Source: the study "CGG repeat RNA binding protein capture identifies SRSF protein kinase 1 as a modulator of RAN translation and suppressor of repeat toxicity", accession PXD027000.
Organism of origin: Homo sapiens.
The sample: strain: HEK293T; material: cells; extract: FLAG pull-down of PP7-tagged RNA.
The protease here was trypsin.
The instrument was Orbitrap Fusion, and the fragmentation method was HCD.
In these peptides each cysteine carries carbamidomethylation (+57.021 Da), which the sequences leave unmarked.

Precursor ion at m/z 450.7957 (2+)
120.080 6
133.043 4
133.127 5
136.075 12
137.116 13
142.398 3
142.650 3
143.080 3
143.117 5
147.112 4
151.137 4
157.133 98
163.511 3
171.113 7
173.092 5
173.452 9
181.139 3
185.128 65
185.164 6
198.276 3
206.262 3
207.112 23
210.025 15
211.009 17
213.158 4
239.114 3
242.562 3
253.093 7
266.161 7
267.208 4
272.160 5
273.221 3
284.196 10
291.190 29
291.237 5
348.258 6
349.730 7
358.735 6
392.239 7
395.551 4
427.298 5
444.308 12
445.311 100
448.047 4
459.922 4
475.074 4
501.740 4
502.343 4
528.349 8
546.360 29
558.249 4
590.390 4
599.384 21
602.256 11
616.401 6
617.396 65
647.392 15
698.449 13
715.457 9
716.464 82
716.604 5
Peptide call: ALVATPGK[+8.0142]K[+8.0142] [0.99]
PTMs: a heavy SILAC label on K8 and a heavy SILAC label on K9
Elemental formula: C28[13C]12H73N7[15N]4O11
Error: -0.7 ppm
Matched intensity: 72%
Backbone bonds with an ion: 6 of 8
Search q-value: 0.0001
Source protein: Nucleolin (NCL, P19338)
Protein positions: 117-125
Precursor neutral mass: 899.577 Da
Order not fixed by the main ion series: A1-L2
Peaks accounted for:
ion	m/z
y2	291.237
y3	348.258
y4	445.311
y5	546.360
y6	617.396
y7	716.464
y7^2+	358.735
b2	185.128
b3	284.196
y1-18	137.116
y4-18	427.298
y5-18	528.349
y6-18	599.384
y7-18	698.449
y7-18^2+	349.730
a2	157.133
VA-28 internal	143.117
VA internal	171.113
AT internal	173.092
LV-28 internal	185.164
LV internal	213.158
VAT internal	272.160
PGK[+8.0142] internal	291.190
TPGK[+8.0142] internal	392.239